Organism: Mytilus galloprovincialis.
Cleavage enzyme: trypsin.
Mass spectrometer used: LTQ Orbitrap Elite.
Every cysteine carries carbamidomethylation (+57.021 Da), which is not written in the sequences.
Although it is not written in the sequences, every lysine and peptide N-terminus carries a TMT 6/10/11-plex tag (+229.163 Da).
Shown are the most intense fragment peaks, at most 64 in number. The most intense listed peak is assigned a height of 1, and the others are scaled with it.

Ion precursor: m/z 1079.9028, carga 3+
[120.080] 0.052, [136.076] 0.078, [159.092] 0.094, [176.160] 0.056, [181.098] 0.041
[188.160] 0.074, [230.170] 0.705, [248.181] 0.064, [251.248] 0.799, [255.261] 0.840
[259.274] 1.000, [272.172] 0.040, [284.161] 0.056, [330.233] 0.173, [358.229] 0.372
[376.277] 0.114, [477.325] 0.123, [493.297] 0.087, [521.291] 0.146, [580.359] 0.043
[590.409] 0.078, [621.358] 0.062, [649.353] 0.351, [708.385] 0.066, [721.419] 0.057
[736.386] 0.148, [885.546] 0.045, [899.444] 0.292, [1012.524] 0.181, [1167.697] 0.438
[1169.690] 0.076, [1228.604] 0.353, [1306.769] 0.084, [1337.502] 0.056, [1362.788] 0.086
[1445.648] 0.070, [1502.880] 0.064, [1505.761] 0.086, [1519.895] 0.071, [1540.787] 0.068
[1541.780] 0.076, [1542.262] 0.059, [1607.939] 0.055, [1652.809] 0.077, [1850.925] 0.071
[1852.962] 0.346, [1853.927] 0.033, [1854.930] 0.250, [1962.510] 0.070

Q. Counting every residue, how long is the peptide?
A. 23 residues long.

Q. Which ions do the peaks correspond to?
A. 120.080 -> Imm-F, 136.076 -> Imm-Y, 159.092 -> Imm-W, 230.170 -> tag ion, 284.161 -> int(SPV), 330.233 -> a1, 358.229 -> b1, 376.277 -> y1, 477.325 -> y2, 493.297 -> a2, 521.291 -> b2, 590.409 -> y3, 621.358 -> a3, 649.353 -> b3, 708.385 -> a4, 736.386 -> b4, 899.444 -> b5, 1012.524 -> b6, 1167.697 -> y8, 1228.604 -> b8, 1306.769 -> y9-NH3, 1445.648 -> b10, 1502.880 -> y11-NH3, 1519.895 -> y11

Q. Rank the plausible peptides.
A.
- QYQSYLTDGCWSPVRPSVFFITK [99%]

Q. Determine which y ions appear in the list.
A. y1, y2, y3, y8 and y11.

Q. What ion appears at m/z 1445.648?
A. m/z 1445.648: b10, the first 10 residues (QYQSYLTDGC), charge 1+.

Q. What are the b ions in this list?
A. b1, b2, b3, b4, b5, b6, b8 and b10.

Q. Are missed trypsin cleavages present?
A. None present.